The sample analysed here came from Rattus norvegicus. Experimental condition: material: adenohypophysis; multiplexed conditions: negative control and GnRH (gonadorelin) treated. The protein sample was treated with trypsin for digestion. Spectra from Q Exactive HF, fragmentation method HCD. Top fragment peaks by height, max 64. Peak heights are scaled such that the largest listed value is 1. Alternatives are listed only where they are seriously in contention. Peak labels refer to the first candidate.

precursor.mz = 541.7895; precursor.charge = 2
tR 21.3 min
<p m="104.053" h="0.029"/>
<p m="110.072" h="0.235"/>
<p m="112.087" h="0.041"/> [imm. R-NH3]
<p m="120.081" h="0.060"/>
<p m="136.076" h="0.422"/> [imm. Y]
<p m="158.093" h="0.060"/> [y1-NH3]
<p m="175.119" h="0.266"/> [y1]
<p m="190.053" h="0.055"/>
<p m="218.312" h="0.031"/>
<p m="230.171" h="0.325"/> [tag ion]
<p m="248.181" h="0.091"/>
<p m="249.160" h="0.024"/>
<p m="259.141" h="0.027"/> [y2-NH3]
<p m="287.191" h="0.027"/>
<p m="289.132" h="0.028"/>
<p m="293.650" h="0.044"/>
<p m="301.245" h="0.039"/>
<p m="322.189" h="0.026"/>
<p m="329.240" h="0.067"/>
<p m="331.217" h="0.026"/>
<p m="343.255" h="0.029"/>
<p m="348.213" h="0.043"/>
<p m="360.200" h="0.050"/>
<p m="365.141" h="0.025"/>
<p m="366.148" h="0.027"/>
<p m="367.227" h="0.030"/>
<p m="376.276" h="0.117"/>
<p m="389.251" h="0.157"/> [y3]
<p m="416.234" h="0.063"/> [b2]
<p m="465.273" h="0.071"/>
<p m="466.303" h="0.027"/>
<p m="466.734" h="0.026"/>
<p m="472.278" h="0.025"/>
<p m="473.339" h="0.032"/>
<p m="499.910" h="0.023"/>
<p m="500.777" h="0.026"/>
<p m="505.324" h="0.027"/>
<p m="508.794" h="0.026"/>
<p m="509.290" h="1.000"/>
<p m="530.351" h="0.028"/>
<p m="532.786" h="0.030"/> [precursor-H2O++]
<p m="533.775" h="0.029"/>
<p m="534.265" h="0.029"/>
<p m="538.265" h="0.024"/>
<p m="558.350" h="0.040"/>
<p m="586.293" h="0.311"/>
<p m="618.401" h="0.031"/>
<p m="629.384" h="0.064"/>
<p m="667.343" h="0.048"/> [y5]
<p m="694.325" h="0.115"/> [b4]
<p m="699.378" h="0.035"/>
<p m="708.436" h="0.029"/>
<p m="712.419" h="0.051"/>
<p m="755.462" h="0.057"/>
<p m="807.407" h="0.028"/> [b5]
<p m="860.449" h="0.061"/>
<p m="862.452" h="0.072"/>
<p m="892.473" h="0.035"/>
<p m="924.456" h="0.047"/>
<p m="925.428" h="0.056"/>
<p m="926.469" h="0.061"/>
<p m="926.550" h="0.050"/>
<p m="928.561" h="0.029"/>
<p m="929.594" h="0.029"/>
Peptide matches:
1) (tmt)-ADYN(deam)LTR, probability 95%
Mods: a TMT 6/10/11-plex tag on the N-terminus and deamidation on N4
Elemental formula: C44[13C]4H76N11[15N]O16
Calculated mass: 1081.5607 Da
Mass error: +3.5 ppm
Backbone bonds with an ion: 4 of 6
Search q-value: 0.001
Precursor neutral mass: 1081.564 Da
Residues whose order the peaks leave open: A1-D2, Y3-N4